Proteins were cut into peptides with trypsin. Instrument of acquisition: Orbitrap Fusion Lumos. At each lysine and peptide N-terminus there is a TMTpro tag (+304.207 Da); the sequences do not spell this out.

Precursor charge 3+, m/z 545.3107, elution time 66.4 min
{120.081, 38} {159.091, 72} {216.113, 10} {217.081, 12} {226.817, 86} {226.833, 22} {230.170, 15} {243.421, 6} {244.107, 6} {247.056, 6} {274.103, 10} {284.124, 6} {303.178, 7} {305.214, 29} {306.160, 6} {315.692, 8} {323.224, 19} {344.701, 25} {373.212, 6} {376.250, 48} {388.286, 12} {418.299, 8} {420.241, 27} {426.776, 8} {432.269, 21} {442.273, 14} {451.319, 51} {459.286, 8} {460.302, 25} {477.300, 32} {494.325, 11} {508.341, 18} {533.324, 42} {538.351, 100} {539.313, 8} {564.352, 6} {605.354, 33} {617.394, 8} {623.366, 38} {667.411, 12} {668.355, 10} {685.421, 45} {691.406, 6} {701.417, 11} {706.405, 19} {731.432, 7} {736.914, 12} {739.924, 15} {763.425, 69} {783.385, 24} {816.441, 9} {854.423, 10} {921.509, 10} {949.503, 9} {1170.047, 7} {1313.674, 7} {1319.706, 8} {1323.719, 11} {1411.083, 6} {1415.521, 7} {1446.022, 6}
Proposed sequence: ATQTGWFSK (confidence 99%)
PTMs: only the fixed ones | Chemical formula: C63[13C]14H118N14[15N]4O20 | Calculated mass: 1632.9121 Da | Precursor mass error: -1.1 ppm | Cleavages seen: 8 of 8
Peak labels: y1 at 451.319 | y2 at 538.351 | y3 at 685.421 | b1 at 376.250 | b2 at 477.300 | b3 at 605.354 | b4 at 706.405 | b5 at 763.425 | b6 at 949.503 | y3-H2O at 667.411 | b2-H2O at 459.286 | a6 at 921.509 | int GW-CO at 216.113 | int GW at 244.107 | Imm-F at 120.081 | Imm-W at 159.091 | cleaved tag at 305.214